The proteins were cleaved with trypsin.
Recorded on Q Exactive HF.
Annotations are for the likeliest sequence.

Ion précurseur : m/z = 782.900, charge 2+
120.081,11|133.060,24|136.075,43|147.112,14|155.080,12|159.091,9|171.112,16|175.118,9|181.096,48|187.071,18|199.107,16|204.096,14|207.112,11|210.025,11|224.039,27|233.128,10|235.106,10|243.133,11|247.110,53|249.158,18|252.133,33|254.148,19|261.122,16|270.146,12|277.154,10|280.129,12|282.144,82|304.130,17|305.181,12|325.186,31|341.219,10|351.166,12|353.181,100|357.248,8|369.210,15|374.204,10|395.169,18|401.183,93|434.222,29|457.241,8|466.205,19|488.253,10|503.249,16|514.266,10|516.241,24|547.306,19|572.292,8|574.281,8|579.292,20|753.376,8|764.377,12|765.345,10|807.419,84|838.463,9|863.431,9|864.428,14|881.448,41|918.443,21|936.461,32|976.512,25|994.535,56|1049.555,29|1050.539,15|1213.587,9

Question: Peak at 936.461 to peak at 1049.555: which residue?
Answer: The step is 113.094; leucine or isoleucine (L/I) has residue mass 113.084 and matches it.

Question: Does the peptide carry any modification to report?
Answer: Yes: cyclisation to pyroglutamate on the N-terminus.

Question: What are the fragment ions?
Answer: y1 (147.112) | y3 (305.181) | y4 (434.222) | y5 (547.306) | y7 (807.419) | y8 (936.461) | y9 (1049.555) | b3 (282.144) | b4 (353.181) | b5 (516.241) | y8-H2O (918.443) | a2 (155.080) | a3 (254.148) | a4 (325.186) | int PYI (374.204) | int YLEP (503.249) | int PYIEA (574.281) | immonium Y (136.075)

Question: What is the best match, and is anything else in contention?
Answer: [-17.0265]-QAVAYLEPYIEASK
Probability: 0.99

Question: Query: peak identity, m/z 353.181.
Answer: At m/z 353.181 the ion is b4, which denotes the first 4 residues (QAVA), charge 1+.

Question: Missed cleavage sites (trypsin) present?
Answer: None present.

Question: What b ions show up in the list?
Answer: b3, b4 and b5.